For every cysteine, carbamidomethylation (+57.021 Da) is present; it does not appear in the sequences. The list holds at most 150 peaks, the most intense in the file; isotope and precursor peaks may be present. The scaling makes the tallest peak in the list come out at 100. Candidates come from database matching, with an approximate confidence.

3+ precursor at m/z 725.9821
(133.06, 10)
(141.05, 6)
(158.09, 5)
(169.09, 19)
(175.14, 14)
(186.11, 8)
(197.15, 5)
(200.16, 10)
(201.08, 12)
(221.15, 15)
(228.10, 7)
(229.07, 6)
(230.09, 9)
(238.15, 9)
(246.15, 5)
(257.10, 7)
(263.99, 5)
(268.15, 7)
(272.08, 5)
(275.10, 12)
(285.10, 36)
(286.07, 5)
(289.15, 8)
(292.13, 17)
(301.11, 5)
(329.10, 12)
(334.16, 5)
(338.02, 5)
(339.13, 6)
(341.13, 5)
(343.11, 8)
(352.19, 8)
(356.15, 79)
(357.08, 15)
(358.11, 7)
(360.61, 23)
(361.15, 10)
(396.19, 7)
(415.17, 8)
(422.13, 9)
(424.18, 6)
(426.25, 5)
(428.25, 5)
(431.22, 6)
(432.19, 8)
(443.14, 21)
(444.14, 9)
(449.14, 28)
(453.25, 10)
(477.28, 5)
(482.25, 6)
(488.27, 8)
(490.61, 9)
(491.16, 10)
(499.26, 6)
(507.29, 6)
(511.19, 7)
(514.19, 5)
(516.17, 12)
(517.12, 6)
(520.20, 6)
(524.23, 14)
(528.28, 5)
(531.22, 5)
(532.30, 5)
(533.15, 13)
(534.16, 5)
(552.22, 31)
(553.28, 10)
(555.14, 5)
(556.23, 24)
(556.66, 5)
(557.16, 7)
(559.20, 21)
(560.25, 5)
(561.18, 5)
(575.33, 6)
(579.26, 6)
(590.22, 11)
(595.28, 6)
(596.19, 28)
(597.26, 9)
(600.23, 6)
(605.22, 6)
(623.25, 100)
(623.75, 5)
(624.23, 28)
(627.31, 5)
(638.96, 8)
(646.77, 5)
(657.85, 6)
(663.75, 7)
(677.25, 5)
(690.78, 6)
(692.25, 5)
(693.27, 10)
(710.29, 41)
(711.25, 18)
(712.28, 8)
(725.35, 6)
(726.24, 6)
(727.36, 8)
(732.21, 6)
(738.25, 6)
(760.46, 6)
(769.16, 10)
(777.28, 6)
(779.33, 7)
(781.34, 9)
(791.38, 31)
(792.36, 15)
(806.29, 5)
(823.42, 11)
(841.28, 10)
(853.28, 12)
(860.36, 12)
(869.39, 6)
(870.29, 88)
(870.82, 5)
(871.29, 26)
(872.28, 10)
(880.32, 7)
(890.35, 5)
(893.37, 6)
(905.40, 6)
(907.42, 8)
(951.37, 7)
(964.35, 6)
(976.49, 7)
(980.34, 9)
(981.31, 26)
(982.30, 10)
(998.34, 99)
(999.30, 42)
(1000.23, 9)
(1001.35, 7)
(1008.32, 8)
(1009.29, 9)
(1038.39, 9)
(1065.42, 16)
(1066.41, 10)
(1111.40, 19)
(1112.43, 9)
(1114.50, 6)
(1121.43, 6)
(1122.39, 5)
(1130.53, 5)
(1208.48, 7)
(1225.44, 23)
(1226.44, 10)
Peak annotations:
* 175.14 = y1 +R
* 289.15 = y2 +N
* 449.14 = y3 +C
* 596.19 = y4 +F
* 710.29 = y5 +N
* 870.29 = y6 +C
* 998.34 = y7 +Q
* 1111.40 = y8 +I
* 556.23 = y8++
* 1225.44 = y9 +N
* 777.28 = y12++ +PAC
* 285.10 = b2 +M[+15.9949]H
* 356.15 = b3 +A
* 453.25 = b4 +P
* 552.22 = b5 +V
* 623.25 = b6 +A
* 360.61 = b7++ +P
* 791.38 = b8 +A
* 951.37 = b9 +C
* 1065.42 = b10 +N
* 533.15 = b10++
* 590.22 = b11++ +I
* 158.09 = y1-NH3
* 272.08 = y2-NH3
* 853.28 = y6-NH3
* 980.34 = y7-H2O
* 981.31 = y7-NH3
* 257.10 = a2
* 524.23 = a5 or b10-H2O++
* 693.27 = y10++ or y5-NH3
* 357.08 = b3 iso1
* 553.28 = b5 iso1
* 597.26 = y4 iso1
* 711.25 = y5 iso1
* 792.36 = b8 iso1
* 982.30 = y7-NH3 iso1
* 999.30 = y7 iso1
* 1066.41 = b10 iso1
* 1112.43 = y8 iso1
* 1226.44 = y9 iso1
Candidates, best first:
1) M[+15.9949]HAPVAPACNIQCNFCNR - 0.99
Modifications: oxidation on M1
Molecular formula: C88H138N30O27S4
Precursor error: +0.7 ppm
Matched intensity: 53%
Bonds covered: 16 of 17
Protein match: FeMo cofactor biosynthesis protein NifB (Tery_4133, Q10X83)
Precursor neutral mass: 2174.924 Da

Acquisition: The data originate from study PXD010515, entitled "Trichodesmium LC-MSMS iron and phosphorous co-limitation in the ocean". Source species: Trichodesmium erythraeum IMS101. Conditions of this sample: strain: IMS101. Cleavage enzyme: trypsin. Which instrument? Orbitrap Fusion. Fragments were measured at unit resolution, so match them within 0.5 m/z.